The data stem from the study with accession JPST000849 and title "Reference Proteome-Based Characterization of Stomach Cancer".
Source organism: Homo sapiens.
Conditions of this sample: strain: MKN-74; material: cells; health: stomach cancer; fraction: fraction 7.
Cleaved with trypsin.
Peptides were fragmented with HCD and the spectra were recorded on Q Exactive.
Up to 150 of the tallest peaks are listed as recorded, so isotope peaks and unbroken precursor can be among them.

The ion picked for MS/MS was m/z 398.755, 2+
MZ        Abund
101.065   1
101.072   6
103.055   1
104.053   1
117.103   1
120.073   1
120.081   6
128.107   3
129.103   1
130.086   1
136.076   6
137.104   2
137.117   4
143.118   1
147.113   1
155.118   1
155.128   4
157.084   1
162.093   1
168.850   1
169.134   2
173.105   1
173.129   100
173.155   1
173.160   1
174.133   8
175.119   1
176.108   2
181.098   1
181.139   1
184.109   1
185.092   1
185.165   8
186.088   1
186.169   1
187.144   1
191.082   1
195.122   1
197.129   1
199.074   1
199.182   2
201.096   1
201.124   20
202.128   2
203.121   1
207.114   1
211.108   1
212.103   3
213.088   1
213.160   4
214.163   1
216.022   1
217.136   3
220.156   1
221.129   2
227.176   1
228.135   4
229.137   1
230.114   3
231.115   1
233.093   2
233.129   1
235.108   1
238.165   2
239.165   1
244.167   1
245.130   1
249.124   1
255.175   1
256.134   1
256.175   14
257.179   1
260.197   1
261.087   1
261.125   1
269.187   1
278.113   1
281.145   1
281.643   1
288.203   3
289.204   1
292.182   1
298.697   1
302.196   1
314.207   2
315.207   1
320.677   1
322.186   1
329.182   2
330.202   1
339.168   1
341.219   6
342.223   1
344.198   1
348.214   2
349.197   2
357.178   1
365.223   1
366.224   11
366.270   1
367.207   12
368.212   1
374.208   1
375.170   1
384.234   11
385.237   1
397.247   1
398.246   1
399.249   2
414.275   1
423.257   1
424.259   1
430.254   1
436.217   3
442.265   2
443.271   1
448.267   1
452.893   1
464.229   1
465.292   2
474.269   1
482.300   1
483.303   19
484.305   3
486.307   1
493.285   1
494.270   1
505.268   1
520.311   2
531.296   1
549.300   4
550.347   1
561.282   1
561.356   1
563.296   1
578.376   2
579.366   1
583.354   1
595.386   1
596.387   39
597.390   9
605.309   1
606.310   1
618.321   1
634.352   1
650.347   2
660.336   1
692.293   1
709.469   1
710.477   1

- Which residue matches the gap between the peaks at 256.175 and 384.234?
  Between the peaks lies a gap of 128.059, matching glutamine (Q), for which the residue mass is 128.059.

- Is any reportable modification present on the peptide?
  Yes, the peptide is modified: a heavy SILAC label on K7.

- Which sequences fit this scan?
  SLLVQTK(+8.01)
Assignment confidence: 99%

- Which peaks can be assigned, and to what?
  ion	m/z
y1+	155.128
y2+	256.175
y3+	384.234
y4+	483.303
y5+	596.387
y5++	298.697
y6+	709.469
b2+	201.124
b3+	314.207
y1-H2O+	137.117
y2-H2O+	238.165
y3-H2O+	366.224
y3-NH3+	367.207
y4-H2O+	465.292
y5-H2O+	578.376
y5-NH3+	579.366
a2+	173.129
int LV-CO	185.165
int LL-CO	199.182
int QT-H2O	212.103
int LV	213.160
int LL	227.176
int VQ	228.135
int QT	230.114
int VQT	329.182
int LVQ	341.219
int LVQT	442.265
imm. Q	101.072
a2+ 13C	174.133
int LV-CO 13C	186.169
b2+ 13C	202.128
int LV 13C	214.163
int VQ 13C	229.137
int QT 13C	231.115
y2-H2O+ 13C	239.165
y2+ 13C	257.179
b3+ 13C	315.207
int LVQ 13C	342.223
y3-NH3+ 13C	368.212
y3+ 13C	385.237
int LVQT 13C	443.271
y4+ 13C	484.305
y5+ 13C	597.390
y6+ 13C	710.477

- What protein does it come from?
  Large ribosomal subunit protein uL3 (RPL3, P39023), residues 350 to 356.

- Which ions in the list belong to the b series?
  b2 and b3.

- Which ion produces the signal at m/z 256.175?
  m/z 256.175 is y2+: the last 2 residues (TK), charge 1+.